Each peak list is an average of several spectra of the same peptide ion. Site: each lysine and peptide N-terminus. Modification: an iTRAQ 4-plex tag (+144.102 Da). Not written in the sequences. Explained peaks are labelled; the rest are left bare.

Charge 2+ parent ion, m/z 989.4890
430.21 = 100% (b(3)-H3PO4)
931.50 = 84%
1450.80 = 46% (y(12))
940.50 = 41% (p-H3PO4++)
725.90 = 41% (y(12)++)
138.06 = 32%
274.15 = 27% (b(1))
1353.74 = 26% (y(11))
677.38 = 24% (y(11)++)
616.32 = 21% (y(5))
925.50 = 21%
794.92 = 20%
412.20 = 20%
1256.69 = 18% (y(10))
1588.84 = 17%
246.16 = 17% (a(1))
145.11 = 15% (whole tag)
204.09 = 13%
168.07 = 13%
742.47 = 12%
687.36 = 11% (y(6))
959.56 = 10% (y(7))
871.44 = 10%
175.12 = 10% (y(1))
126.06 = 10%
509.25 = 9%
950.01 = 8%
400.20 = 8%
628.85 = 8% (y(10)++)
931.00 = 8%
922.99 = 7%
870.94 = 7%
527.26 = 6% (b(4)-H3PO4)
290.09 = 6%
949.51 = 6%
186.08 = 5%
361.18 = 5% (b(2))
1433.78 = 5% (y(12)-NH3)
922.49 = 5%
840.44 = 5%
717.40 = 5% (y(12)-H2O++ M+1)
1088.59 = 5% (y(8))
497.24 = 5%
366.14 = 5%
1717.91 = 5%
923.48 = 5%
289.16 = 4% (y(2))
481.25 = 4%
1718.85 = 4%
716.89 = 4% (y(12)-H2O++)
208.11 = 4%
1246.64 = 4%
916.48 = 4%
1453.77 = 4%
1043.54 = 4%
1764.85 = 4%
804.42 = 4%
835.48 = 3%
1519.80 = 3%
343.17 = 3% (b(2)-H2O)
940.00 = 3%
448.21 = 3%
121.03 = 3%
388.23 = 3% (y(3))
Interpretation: ESS(ph)PPPAEKAPMVNR - 99%
Modified residues: phosphorylation on S3
Formula: C76[13C]6H137N22[15N]2O28PS
Matched intensity: 54%
Order not fixed by the main ion series: P6-A7, P11-M12

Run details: Sample origin: Mus musculus. Dissociation method: HCD.